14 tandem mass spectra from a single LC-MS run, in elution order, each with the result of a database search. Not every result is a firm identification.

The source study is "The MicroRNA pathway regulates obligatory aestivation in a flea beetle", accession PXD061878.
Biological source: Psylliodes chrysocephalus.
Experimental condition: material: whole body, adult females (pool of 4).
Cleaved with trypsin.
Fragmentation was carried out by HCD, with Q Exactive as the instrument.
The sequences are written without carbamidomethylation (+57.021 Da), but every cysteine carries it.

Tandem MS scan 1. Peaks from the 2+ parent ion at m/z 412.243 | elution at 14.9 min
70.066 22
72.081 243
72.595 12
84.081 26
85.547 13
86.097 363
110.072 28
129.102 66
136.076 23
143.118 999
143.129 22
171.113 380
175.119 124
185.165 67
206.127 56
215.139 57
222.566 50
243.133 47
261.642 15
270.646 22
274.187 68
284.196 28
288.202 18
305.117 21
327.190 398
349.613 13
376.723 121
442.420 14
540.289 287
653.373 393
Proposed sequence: AVIEHVR
Reliability: leaning
Identified fragments:
imm(V) 72.081
imm(L/I) 86.097
imm(H) 110.072
a2 143.118
b2 171.113
y1 175.119
int(IE-CO) 215.139
int(IE) 243.133
y4-H2O++ 261.642
y4++ 270.646
y2 274.187
b3 284.196
y5++ 327.190
y6++ 376.723
y4 540.289
y5 653.373

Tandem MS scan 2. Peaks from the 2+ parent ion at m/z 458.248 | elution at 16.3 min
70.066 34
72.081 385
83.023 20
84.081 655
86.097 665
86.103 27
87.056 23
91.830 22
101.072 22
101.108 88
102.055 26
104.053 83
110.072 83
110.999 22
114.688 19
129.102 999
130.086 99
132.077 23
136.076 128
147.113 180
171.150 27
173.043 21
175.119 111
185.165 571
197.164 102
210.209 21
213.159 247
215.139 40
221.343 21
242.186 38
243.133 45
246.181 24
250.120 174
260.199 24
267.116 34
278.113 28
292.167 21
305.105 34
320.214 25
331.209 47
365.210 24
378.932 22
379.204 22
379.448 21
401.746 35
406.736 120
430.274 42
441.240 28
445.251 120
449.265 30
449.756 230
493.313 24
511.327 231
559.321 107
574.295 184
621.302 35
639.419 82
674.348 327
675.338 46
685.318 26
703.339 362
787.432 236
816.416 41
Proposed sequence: VLEEGNVR
Reliability: leaning
Identified fragments:
imm(V) 72.081
imm(L/I) 86.097
imm(N) 87.056
imm(E) 102.055
y1 175.119
a2 185.165
b2 213.159
y4 445.251
y5 574.295
y6-H2O 685.318
y6 703.339
y7 816.416

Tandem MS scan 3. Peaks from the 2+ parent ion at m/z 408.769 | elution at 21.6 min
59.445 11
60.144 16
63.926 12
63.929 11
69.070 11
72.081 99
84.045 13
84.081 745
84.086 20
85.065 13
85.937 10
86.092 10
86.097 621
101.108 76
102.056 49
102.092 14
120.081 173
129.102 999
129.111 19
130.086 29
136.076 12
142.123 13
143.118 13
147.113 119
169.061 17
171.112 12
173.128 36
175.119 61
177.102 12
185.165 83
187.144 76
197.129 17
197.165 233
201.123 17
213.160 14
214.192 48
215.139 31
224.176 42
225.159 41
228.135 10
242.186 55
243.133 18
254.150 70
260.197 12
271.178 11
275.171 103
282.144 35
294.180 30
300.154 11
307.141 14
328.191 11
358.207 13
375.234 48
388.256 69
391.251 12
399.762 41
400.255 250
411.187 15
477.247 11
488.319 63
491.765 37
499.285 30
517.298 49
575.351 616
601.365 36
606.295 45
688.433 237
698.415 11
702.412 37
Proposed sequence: KISLSIR
Reliability: fairly confident
Mods: none
Identified fragments:
imm(K-NH3) 84.081
imm(L/I) 86.097
a1 101.108
y1 175.119
a2 214.192
b2-H2O 224.176
b2-NH3 225.159
b2 242.186
y2-NH3 271.178
y3-NH3 358.207
y3 375.234
prec-H2O++ 399.762
prec-NH3++ 400.255
y4 488.319
y5 575.351
y6 688.433

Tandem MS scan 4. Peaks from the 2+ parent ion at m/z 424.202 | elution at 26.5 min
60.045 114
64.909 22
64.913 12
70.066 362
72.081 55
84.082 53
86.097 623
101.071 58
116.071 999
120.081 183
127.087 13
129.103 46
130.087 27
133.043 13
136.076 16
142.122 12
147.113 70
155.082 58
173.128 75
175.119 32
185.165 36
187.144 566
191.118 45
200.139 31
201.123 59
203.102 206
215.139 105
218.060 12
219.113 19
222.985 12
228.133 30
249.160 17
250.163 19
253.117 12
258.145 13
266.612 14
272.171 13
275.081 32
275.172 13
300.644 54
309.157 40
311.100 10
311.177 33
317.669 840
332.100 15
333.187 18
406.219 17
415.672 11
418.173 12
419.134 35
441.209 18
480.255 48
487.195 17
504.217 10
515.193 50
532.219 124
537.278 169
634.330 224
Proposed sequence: ISGCNLSP
Reliability: leaning
Identified fragments:
imm(S) 60.045
imm(P) 70.066
imm(L/I) 86.097
y1 116.071
imm(C(cam)) 133.043
a2 173.128
int(NL-CO) 200.139
b2 201.123
y2 203.102
int(GC) 218.060
int(NL) 228.133
b3 258.145
int(CN) 275.081
int(GCN) 332.100
b4 418.173
int(SGCN) 419.134
b5-NH3 515.193
b5 532.219

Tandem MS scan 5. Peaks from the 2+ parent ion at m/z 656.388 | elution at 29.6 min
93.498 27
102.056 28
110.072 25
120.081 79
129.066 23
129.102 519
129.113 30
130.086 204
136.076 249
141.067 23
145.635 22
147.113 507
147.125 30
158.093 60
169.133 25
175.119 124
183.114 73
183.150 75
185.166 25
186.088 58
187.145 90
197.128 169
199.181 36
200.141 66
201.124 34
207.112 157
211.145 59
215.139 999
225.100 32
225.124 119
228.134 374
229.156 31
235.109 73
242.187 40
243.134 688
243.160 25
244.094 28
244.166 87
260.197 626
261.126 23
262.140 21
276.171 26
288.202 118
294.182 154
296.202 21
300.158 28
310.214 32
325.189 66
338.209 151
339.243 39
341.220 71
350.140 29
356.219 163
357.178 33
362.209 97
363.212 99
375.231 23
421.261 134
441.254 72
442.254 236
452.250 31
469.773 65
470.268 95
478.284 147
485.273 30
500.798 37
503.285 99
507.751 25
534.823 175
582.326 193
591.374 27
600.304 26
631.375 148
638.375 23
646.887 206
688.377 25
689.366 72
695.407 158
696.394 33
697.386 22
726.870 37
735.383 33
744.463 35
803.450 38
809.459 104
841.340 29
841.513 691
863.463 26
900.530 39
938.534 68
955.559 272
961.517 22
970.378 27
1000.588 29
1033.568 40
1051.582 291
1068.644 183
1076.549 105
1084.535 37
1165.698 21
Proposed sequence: unidentified

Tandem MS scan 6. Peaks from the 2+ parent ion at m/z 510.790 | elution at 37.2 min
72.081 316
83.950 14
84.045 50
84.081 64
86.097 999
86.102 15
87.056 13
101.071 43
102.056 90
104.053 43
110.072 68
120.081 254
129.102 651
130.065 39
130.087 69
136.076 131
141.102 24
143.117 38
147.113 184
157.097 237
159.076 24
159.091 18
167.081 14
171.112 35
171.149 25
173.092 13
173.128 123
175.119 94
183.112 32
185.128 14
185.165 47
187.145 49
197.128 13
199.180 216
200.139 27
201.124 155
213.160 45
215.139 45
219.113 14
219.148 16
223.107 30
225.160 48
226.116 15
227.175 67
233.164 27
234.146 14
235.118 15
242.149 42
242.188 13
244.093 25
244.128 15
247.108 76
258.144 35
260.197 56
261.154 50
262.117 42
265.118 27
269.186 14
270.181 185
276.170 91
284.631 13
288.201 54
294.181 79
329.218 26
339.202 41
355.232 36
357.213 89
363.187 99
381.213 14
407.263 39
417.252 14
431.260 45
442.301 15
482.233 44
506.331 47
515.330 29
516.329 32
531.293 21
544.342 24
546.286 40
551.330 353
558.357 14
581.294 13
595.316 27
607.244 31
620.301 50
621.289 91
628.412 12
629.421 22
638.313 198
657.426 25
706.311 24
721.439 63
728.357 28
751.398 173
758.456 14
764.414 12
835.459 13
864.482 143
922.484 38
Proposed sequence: GVLIQFSEK
Reliability: leaning
Identified fragments:
imm(V) 72.081
imm(E-H2O) 84.045
imm(K-NH3) 84.081
imm(L/I) 86.097
imm(Q) 101.071
imm(E) 102.056
imm(F) 120.081
a2 129.102
y1-NH3 130.087
y1 147.113
b2 157.097
int(VL-CO) 185.165
int(LI-CO) 199.180
int(VL) 213.160
int(LI) 227.175
int(IQ) 242.149
a3 242.188
y2-H2O 258.144
b3 270.181
int(LIQ) 355.232
y3 363.187
y5-H2O 620.301
y5-NH3 621.289
y5 638.313
y6 751.398
y7 864.482
Probable second peptide in the scan: HPEENVVFAEFSK [z=3] - y2 234.146, b2 235.118, y3 381.213, y5 581.294, b5 607.244, b6 706.311, y6 728.357

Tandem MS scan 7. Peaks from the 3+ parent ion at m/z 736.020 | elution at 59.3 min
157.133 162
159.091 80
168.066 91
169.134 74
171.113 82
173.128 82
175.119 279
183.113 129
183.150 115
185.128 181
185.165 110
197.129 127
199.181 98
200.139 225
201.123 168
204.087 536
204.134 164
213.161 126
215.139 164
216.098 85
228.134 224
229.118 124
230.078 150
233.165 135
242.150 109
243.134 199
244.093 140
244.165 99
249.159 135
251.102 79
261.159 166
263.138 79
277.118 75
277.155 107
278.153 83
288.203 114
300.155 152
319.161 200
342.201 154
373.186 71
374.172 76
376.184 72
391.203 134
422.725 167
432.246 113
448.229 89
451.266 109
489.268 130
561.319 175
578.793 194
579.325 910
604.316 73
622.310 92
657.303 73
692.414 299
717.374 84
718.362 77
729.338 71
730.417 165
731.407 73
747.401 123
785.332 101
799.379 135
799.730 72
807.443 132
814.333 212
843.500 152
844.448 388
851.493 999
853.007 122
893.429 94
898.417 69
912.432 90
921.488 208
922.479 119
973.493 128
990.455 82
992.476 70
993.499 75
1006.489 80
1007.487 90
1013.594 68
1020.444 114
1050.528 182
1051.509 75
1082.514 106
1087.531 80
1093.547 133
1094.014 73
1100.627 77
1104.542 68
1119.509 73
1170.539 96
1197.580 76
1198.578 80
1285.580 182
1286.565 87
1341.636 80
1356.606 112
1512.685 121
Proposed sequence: ELYNHYAEVNEPWLSWR
Reliability: fairly confident
Mods: none
Identified fragments:
imm(W) 159.091
y1 175.119
a2 215.139
b2 243.134
y6++ 422.725
y3 448.229
y4 561.319
b5 657.303
y5 747.401
y6 844.448
y7 973.493
b8 1020.444
y8 1087.531
b9 1119.509

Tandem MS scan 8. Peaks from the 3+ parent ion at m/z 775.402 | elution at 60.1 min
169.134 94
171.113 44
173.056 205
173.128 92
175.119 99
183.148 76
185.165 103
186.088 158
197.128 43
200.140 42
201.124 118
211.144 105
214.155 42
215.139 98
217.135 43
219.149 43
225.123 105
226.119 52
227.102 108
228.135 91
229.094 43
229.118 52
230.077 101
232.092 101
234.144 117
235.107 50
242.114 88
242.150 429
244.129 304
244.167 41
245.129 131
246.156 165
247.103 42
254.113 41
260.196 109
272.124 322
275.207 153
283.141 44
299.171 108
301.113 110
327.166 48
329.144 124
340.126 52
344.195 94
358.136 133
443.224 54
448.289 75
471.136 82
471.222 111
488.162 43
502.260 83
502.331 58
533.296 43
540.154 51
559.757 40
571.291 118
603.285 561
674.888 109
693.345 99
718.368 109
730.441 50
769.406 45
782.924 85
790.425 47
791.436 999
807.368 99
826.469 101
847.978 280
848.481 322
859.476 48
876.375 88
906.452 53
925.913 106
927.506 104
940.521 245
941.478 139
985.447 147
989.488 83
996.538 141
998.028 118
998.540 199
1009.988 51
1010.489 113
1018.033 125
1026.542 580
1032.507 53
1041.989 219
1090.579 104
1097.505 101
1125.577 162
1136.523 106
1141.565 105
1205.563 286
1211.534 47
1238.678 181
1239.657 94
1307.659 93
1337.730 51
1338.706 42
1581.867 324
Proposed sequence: unassigned

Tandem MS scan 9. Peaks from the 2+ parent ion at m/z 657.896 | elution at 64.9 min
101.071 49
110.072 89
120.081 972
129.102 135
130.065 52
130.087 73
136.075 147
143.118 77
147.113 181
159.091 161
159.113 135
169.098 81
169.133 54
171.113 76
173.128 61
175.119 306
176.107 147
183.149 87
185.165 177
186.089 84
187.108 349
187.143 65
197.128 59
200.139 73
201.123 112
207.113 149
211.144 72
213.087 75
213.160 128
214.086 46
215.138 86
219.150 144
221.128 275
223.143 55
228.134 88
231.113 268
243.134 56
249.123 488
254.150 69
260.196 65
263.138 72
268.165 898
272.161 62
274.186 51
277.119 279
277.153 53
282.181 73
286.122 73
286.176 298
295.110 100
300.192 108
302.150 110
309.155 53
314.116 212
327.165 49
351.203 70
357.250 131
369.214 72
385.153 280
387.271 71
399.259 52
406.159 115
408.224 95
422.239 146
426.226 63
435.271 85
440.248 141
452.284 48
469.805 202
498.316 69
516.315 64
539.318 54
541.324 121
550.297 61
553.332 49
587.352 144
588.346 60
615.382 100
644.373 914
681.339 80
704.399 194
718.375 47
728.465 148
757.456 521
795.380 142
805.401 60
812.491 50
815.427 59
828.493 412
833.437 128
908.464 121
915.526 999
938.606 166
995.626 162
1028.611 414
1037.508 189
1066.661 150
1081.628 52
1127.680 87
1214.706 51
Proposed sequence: FTAGPLLQNLIK
Reliability: fairly confident
Mods: none
Identified fragments:
imm(Q) 101.071
imm(F) 120.081
y1-H2O 129.102
y1-NH3 130.087
y1 147.113
a2 221.128
b2-H2O 231.113
b2 249.123
y2 260.196
int(GPL) 268.165
b3-H2O 302.150
int(TAGP) 327.165
int(PLLQ) 452.284
y8++ 469.805
y9++ 498.316
y5 615.382
y6 728.465
y8 938.606
y9 995.626
y10 1066.661
Probable second peptide in the scan: VSVLSALGAEIVR [z=2] - y1 175.119, b2 187.108, y2 274.186, b3 286.176, y3 387.271, b4 399.259, y4 516.315, y5 587.352, y6 644.373, y7 757.456, y8 828.493, y9 915.526, y10 1028.611, y11 1127.680, y12 1214.706

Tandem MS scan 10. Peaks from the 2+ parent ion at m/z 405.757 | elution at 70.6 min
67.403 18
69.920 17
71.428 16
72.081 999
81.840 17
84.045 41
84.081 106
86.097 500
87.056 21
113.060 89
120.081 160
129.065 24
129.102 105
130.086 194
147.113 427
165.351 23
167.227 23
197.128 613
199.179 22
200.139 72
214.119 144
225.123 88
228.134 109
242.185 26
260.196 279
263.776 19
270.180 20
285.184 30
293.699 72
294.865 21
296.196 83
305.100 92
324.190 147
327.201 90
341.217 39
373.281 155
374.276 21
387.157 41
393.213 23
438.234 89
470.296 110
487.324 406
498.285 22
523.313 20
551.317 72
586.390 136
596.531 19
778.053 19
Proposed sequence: [Gln->pyro-Glu]-QLVNLLK
Reliability: leaning
Also possible: [Gln->pyro-Glu]-QLVNILK - doubtful
The I/L forms fit the peaks equally well.
Identified fragments, taking the likeliest candidate:
imm(V) 72.081
a1 84.045
imm(K-NH3) 84.081
imm(L/I) 86.097
imm(N) 87.056
y1-H2O 129.102
y1-NH3 130.086
y1 147.113
a2 197.128
int(NL-CO) 200.139
int(VN) 214.119
b2 225.123
int(NL) 228.134
y2-H2O 242.185
y2 260.196
y5-NH3++ 285.184
y5++ 293.699
a3 296.196
b3 324.190
int(LVN) 327.201
int(NLL) 341.217
y3 373.281
b4 438.234
y4-NH3 470.296
y4 487.324
b5 551.317
y5 586.390

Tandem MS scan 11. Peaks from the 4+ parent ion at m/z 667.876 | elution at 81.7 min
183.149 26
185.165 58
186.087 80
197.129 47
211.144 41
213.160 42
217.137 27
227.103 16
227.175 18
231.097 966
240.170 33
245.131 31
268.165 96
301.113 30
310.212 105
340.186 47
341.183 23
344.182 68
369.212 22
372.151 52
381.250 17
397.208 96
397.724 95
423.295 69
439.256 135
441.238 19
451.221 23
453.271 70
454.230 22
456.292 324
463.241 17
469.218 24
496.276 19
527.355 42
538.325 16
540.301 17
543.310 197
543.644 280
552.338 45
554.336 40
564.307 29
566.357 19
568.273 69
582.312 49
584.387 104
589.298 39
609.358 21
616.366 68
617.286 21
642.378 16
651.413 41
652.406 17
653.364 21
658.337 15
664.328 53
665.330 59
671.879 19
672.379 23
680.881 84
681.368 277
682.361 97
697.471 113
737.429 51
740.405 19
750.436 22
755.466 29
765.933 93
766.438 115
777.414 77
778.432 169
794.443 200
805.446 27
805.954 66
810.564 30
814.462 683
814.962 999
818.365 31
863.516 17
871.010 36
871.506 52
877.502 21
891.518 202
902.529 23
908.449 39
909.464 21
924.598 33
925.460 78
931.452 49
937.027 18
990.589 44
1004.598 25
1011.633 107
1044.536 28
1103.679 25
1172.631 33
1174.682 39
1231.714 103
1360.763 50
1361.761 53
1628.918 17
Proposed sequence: unassigned

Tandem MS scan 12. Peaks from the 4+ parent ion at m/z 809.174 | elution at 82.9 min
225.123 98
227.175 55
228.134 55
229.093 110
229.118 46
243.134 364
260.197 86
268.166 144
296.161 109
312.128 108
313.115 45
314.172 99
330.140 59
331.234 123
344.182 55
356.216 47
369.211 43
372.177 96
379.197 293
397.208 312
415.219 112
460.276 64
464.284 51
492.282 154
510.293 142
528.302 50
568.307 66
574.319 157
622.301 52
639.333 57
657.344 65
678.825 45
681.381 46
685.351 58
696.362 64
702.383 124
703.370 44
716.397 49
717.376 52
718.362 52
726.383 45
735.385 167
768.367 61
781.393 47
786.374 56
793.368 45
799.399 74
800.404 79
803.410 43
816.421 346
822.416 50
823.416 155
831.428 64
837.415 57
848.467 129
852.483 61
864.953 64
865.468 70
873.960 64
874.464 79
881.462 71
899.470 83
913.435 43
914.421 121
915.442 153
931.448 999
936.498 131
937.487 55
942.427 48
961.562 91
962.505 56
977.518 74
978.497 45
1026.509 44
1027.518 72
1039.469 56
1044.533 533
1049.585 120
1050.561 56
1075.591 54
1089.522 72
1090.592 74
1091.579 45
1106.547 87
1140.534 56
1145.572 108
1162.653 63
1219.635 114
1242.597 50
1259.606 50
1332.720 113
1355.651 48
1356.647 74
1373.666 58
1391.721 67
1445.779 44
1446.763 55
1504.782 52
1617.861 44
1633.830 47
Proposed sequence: no reliable match

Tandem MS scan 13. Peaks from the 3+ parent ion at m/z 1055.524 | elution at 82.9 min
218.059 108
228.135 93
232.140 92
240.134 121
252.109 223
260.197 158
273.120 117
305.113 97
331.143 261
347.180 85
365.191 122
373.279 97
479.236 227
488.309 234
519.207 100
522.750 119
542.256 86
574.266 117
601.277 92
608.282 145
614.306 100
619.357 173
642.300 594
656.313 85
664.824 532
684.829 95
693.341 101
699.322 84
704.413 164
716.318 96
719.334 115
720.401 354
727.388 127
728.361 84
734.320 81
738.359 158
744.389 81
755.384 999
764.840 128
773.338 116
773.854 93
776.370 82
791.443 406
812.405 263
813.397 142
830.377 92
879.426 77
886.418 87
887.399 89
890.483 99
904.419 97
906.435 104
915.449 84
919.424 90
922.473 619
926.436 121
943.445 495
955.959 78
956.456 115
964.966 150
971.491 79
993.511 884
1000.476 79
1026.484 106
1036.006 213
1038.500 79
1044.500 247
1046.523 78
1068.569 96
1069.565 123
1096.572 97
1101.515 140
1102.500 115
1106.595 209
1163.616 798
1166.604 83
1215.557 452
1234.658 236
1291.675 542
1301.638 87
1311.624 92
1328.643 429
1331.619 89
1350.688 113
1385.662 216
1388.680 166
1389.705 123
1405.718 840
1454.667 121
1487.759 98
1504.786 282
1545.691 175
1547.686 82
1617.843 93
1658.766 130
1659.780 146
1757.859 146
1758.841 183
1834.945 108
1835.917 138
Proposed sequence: no peptide assigned

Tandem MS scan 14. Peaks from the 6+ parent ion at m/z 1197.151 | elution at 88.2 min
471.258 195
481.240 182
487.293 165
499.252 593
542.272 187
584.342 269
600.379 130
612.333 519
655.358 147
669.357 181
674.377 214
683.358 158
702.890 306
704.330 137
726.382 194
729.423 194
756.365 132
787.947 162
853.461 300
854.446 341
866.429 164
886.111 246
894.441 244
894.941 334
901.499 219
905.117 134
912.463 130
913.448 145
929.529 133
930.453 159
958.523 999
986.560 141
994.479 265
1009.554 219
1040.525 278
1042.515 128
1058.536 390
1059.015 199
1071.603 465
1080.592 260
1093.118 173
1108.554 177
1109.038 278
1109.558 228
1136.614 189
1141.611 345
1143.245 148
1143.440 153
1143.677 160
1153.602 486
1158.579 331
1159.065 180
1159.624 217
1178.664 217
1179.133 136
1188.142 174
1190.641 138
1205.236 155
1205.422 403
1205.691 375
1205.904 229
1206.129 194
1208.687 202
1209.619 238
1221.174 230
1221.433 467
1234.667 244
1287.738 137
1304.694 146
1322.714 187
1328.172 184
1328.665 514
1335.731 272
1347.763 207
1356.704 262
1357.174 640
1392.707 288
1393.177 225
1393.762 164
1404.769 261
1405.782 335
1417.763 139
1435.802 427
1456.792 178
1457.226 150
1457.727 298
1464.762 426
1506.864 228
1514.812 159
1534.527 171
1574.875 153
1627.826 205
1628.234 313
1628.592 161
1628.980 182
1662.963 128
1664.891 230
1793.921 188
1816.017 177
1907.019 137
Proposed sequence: no peptide assigned